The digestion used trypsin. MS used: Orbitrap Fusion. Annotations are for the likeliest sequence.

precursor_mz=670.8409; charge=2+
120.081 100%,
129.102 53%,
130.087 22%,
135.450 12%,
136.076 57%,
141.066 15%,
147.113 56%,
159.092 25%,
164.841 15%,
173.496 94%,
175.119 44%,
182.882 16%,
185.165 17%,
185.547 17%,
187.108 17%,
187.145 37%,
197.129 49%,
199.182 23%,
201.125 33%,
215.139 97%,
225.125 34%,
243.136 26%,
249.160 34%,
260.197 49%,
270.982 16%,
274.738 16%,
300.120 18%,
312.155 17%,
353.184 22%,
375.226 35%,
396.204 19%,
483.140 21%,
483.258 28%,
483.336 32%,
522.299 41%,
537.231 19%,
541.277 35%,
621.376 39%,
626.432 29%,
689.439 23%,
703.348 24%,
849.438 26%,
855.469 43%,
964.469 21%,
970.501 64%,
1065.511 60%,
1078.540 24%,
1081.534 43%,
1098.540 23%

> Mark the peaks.
120.081: Imm-F
129.102: y1-H2O
130.087: y1-NH3
147.113: y1
215.139: a2
225.125: b2-H2O
243.136: b2
260.197: y2
353.184: b3-H2O
375.226: y3
522.299: y4
541.277: y9-NH3 2+
621.376: y5
855.469: y7
970.501: y8
1081.534: y9-NH3
1098.540: y9

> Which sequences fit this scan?
ELQDSFVFDIK [high]